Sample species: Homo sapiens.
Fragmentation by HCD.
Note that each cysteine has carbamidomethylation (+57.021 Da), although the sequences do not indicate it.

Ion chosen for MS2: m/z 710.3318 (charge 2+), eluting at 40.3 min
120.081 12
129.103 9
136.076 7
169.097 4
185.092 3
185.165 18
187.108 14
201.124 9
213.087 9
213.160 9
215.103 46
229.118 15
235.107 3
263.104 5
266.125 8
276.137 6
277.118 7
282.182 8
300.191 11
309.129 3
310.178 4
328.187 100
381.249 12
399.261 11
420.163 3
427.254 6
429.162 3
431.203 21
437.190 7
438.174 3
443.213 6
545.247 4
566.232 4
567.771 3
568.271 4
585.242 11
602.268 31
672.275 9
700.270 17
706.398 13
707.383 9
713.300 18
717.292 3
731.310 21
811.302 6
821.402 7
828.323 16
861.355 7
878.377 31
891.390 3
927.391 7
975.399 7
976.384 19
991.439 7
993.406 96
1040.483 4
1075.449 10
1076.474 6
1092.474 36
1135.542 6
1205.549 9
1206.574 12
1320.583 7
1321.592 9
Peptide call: VDLVDFEGNHQF (99%)
Modifications: none | Formula: C64H90N16O21 | Calculated monoisotopic mass: 1418.6466 Da | Error: +1.7 ppm | Measured neutral mass: 1418.649 Da | Residues whose order the peaks leave open: H10-F12
Fragment annotation:
120.081 12 immonium F
129.103 9 unknown
136.076 7 unknown
169.097 4 unknown
185.092 3 unknown
185.165 18 int(LV-CO)
187.108 14 a2
201.124 9 int(DL-CO)
213.087 9 unknown
213.160 9 int(LV)
215.103 46 b2
229.118 15 int(DL)
235.107 3 int(DF-CO)
263.104 5 int(DF)
266.125 8 int(HQ)
276.137 6 y2-H2O
277.118 7 y2-NH3
282.182 8 unknown
300.191 11 a3
309.129 3 int(GNH)
310.178 4 b3-H2O
328.187 100 b3
381.249 12 unknown
399.261 11 a4
420.163 3 unknown
427.254 6 b4
429.162 3 unknown
431.203 21 y3
437.190 7 int(GNHQ)
438.174 3 int(EGNH)
443.213 6 int(DLVD)
545.247 4 y4
566.232 4 unknown
567.771 3 unknown
568.271 4 unknown
585.242 11 y5-NH3
602.268 31 y5
672.275 9 unknown
700.270 17 unknown
706.398 13 unknown
707.383 9 unknown
713.300 18 y6-H2O
717.292 3 unknown
731.310 21 y6
811.302 6 unknown
821.402 7 unknown
828.323 16 unknown
861.355 7 y7-NH3
878.377 31 y7
891.390 3 unknown
927.391 7 unknown
975.399 7 y8-H2O
976.384 19 y8-NH3
991.439 7 unknown
993.406 96 y8
1040.483 4 unknown
1075.449 10 y9-NH3
1076.474 6 unknown
1092.474 36 y9
1135.542 6 unknown
1205.549 9 y10
1206.574 12 unknown
1320.583 7 y11
1321.592 9 y11+i